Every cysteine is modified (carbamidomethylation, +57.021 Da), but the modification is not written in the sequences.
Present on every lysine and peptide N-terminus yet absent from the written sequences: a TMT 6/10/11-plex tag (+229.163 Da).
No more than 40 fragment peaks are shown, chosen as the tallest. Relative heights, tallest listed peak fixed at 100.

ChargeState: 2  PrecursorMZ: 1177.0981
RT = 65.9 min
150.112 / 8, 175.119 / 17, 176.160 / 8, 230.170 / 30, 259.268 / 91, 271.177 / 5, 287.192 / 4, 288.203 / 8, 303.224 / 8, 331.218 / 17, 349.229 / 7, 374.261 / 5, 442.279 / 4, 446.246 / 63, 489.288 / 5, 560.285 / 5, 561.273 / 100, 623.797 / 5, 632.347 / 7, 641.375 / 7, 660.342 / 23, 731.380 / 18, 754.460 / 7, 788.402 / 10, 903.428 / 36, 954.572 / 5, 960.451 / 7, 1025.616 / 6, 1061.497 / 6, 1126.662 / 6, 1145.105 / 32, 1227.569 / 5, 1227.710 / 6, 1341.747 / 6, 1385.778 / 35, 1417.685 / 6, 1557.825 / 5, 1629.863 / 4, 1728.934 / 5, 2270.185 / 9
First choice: TN[Deamidated]DVAGDGTTTATVLAQAM[Oxidation]IR with an M+1 precursor
How sure: good, 85%
Other contenders: n/a
Elemental formula: C94[13C]4H167N26[15N]O37S; Calculated monoisotopic mass: 2351.1841 Da; From protein: Chaperonin GroEL (groEL, P28598); Location: 80-100; Organism: Bacillus subtilis; Residues the ladder does not order: T10-M19
Peaks accounted for: y1 at 175.119, whole tag at 230.170, y2-NH3 at 271.177, y2 at 288.203, a1 at 303.224, b1 at 331.218, y4-CH4SO at 442.279, b2 at 446.246, b3 at 561.273, a4 at 632.347, y6-CH4SO at 641.375, b4 at 660.342, b5 at 731.380, y7-CH4SO at 754.460, b6 at 788.402, b7 at 903.428, y9-CH4SO at 954.572, b8 at 960.451, y10-CH4SO at 1025.616, b9 at 1061.497, y11-CH4SO at 1126.662, y12-CH4SO at 1227.710, y14-CH4SO at 1385.778, y16-CH4SO at 1557.825

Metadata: Sample organism: Bacillus subtilis PY79. Conditions of this sample: strain: PY79; material: mature spores; extract: high pH reversed-phase peptide fraction; fraction: 3. The protease here was trypsin. The experiment used Orbitrap Fusion as its mass spectrometer.